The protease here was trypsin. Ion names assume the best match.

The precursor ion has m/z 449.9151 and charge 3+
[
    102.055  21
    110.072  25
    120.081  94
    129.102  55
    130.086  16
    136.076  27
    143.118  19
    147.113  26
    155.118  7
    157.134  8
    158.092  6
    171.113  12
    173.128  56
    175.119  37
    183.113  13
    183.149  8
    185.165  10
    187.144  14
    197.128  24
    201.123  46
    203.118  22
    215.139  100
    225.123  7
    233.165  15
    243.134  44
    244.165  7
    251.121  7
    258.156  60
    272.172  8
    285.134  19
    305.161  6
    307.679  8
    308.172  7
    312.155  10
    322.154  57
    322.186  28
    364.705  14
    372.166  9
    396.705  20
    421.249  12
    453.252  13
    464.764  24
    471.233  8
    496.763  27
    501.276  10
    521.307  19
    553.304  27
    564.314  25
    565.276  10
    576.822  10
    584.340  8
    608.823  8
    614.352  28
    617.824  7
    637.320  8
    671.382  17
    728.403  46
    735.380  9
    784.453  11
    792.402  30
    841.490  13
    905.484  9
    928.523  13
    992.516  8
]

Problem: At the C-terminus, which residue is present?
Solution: That is arginine (R).

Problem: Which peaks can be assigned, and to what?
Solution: 175.119 = y1, 322.154 = y2, 565.276 = y4, 735.380 = y6, 792.402 = y7, 396.705 = y7(2+), 905.484 = y8, 992.516 = y9, 496.763 = y9(2+), 553.304 = y10(2+), 617.824 = y11(2+), 243.134 = b2, 158.092 = y1-17, 258.156 = y2-64, 501.276 = y4-64, 671.382 = y6-64, 728.403 = y7-64, 364.705 = y7-64(2+), 841.490 = y8-64, 928.523 = y9-64, 464.764 = y9-64(2+), 521.307 = y10-64(2+), 608.823 = y11-18(2+), 225.123 = b2-18, 215.139 = a2, 102.055 = immonium E

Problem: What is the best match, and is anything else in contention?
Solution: LELSLGGIKDM[Oxidation]R (firm, 99%)

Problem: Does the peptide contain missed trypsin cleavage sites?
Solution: The count is 1, after K9.

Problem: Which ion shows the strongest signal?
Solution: That peak, m/z 215.139, is a2: the first 2 residues (LE), charge 1+, minus CO.

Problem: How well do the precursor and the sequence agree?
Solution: The theoretical m/z is 449.9149, which gives an error of +0.5 ppm.

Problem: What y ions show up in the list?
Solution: y1, y2, y4, y6, y7, y8, y9, y10 and y11.